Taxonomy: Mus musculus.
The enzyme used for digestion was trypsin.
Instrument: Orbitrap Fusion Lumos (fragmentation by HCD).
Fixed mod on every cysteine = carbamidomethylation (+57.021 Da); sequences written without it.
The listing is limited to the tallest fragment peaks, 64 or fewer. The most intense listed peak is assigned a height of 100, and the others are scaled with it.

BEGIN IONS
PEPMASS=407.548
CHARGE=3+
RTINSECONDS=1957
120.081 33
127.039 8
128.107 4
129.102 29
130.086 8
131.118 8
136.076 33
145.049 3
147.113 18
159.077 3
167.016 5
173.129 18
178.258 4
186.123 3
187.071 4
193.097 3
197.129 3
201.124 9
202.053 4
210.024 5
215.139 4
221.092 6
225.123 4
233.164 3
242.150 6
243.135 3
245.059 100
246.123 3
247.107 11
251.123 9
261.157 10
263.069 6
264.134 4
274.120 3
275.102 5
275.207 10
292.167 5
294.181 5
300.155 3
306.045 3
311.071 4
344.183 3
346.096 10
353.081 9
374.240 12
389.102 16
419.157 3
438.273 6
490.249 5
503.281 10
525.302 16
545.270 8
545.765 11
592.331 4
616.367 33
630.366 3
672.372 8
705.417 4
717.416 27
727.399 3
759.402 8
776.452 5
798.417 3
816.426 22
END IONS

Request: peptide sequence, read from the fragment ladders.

Converting the precursor at m/z 407.548 (3+) to neutral mass gives 1219.622 Da.

Start at 19.018 (water plus a proton) and follow the y series from the C-terminus:
y1 147.113: +128.095 = K
y2 275.207: +128.094 = K
y3 438.273: +163.066 = Y
y4 525.302: +87.029 = S
y5 672.372: +147.070 = F
y6 759.402: +87.030 = S
y7 816.426: +57.024 = G
Taking the last y ion from MH+ leaves 404.20 = an unread stretch

So far the sequence reads (404.20 Da)GSFSYKK, with masses in place of the unread parts.

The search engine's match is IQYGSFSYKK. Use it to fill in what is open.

The gap of 404.20 is IQY, calculated 404.206.
Calculated mass 1219.624 Da; observed 1219.622 Da.

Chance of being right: 0.99
Annotated peaks: 120.081 = immonium F; 129.102 = y1-H2O; 130.086 = y1-NH3; 136.076 = immonium Y; 147.113 = y1; 225.123 = b2-NH3; 242.150 = b2; 275.207 = y2; 438.273 = y3; 490.249 = y8++; 525.302 = y4; 545.270 = y9-H2O++; 545.765 = y9-NH3++; 672.372 = y5; 759.402 = y6; 798.417 = y7-H2O; 816.426 = y7